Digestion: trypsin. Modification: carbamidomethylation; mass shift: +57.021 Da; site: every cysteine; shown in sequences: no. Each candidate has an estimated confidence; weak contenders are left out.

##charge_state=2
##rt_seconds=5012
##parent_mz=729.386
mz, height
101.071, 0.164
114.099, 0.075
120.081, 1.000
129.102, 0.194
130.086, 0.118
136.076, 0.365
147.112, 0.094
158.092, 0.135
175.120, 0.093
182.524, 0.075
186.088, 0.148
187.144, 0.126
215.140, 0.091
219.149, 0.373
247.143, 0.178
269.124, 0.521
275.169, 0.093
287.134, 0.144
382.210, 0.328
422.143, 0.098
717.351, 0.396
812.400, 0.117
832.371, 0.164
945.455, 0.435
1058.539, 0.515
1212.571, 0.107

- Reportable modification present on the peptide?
  The answer is no.

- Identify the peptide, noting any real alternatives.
  NATLLIDVANEER, 99%

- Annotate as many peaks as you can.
  m/z 269.124: b3-H2O
m/z 1058.539: y9
m/z 945.455: y8
m/z 717.351: y6
m/z 382.210: b4-H2O
m/z 832.371: y7
m/z 186.088: b2
m/z 287.134: b3
m/z 158.092: a2
m/z 187.144: int(TL-CO)
m/z 175.120: y1
m/z 215.140: int(TL)

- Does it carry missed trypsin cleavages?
  None present.

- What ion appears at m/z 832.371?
  Identity of m/z 832.371: y7 - the last 7 residues (DVANEER), charge 1+.

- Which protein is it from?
  Acriflavin resistance protein (B0X41_04870, A0AB36KC38, Helicobacter pylori), residues 923 to 935 (shared; other genes: 28).